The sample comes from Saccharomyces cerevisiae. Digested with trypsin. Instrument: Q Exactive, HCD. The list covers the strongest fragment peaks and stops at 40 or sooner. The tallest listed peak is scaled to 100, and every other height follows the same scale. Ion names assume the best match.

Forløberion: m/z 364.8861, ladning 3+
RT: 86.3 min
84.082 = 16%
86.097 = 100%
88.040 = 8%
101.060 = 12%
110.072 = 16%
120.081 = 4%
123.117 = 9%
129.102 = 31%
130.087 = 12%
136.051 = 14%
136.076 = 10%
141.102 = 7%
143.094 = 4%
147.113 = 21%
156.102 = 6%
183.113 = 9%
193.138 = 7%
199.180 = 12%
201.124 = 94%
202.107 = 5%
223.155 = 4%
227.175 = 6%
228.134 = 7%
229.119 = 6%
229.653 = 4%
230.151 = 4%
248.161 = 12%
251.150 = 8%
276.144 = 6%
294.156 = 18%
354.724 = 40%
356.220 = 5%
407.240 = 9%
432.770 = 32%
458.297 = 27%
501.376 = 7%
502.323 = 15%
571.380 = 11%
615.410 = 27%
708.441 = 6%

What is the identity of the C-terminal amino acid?
Residue: lysine (K).

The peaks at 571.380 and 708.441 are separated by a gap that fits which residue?
The interval measures 137.061 and matches histidine (H), residue mass 137.059.

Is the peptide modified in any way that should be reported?
No.

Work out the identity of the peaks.
147.113  y1 +K
248.161  y2 +T
458.297  y4 +PL
229.653  y4++
571.380  y5 +L
708.441  y6 +H
354.724  y6++
432.770  y8++ +GV
229.119  b2 +DL
129.102  y1-H2O
130.087  y1-NH3
230.151  y2-H2O
88.040  a1
201.124  a2
223.155  HL-CO internal
251.150  HL internal
294.156  GVH internal
407.240  LGVH internal
84.082  K-NH3 immonium
86.097  L/I immonium
110.072  H immonium

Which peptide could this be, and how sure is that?
DLGVHLPLTK, high

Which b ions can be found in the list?
b2.

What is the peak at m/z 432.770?
The ion y8++ gives the peak at m/z 432.770; it corresponds to the last 8 residues (GVHLPLTK), charge 2+.

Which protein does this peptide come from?
Superkiller protein 3 (SKI3, P17883), residues 461 to 470.